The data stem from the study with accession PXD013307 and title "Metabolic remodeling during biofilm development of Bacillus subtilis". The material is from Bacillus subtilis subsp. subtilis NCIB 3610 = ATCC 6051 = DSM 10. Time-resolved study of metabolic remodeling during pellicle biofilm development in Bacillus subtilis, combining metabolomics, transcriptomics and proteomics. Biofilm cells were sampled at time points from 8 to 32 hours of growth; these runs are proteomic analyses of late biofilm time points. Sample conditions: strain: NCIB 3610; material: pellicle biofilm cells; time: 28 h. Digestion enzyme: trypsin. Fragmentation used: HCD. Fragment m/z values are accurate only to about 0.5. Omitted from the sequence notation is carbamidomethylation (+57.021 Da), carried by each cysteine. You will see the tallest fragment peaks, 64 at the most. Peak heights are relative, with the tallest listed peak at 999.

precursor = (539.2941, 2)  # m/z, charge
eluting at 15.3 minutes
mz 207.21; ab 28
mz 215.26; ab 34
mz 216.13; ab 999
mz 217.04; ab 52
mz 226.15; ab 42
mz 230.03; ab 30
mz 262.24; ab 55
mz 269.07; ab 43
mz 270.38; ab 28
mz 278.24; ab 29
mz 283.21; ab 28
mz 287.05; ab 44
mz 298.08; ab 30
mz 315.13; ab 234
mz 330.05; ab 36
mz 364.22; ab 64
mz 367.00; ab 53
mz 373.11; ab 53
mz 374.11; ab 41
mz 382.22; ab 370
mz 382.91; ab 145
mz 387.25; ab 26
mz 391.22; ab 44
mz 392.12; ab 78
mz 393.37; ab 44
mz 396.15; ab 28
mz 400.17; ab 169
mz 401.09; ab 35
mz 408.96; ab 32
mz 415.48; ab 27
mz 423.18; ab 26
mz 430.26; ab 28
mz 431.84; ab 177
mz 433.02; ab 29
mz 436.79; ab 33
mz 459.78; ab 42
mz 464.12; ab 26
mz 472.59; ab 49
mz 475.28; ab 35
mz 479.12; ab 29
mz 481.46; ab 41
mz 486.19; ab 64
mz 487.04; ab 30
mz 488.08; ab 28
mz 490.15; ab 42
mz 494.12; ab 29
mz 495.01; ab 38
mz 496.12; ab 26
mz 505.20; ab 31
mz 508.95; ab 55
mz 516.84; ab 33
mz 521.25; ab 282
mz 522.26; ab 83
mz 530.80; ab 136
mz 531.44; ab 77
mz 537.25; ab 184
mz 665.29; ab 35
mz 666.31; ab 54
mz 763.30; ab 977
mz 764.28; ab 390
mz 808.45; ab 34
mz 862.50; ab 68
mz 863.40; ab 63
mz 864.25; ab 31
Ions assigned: 216.13 is b2+ | 287.05 is a3+ | 298.08 is b3-NH3+ | 315.13 is b3+ | 382.22 is y3-H2O+ or y6++ | 400.17 is y3+ | 401.09 is y3+ iso1 | 431.84 is y7++ | 537.25 is y4+ | 666.31 is y5+ | 763.30 is y6+ | 764.28 is y6+ iso1 | 862.50 is y7+
Leading candidate: TNVPEHPKR (confidence 0.99)
Molecular formula: C46H76N16O14; Theoretical neutral mass: 1076.5727 Da; Matched intensity: 60%; Backbone bonds with an ion: 5 of 8; Protein match: Putative ABC transporter substrate-binding lipoprotein YhfQ (yhfQ, C0SP94); Residues whose order the peaks leave open: T1-N2, P7-R9